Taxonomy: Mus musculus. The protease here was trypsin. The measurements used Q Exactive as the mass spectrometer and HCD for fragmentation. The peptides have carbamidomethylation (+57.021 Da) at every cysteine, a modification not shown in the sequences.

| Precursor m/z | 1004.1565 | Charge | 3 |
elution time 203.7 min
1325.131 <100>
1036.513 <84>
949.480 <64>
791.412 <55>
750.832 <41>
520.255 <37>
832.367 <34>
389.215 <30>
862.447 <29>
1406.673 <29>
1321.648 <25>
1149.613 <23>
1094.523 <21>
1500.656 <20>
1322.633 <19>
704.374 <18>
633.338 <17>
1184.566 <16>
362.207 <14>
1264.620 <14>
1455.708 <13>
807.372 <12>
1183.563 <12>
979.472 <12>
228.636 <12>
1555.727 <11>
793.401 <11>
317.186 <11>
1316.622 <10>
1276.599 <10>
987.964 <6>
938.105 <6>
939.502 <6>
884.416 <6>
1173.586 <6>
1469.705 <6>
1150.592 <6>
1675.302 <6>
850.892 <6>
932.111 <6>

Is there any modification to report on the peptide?
Nope.

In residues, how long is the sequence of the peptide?
A total of 27 residues.

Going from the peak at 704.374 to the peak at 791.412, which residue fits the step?
Subtraction gives 87.038, which matches the residue mass of serine (S) (87.032).

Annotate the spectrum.
- 389.215: y4
- 520.255: y5 +M
- 633.338: y6 +I
- 704.374: y7 +A
- 791.412: y8 +S
- 862.447: y9 +A
- 949.480: y10 +S
- 1036.513: y11 +S
- 1149.613: y12 +L
- 1264.620: y13 +D
- 1321.648: y14 +G
- 1555.727: y16 +SF
- 1183.563: y22²⁺
- 1276.599: y23²⁺ +W
- 1325.131: y24²⁺ +P
- 1406.673: y25²⁺ +Y
- 938.105: y25³⁺
- 362.207: b3 +VVY
- 1455.708: b11
- 987.964: b16²⁺
- 1316.622: y24-NH3²⁺
- 979.472: b16-NH3²⁺

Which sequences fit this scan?
VVYPWTQRYFDSFGDLSSASAIMGNAK
Estimated confidence: secure, 99%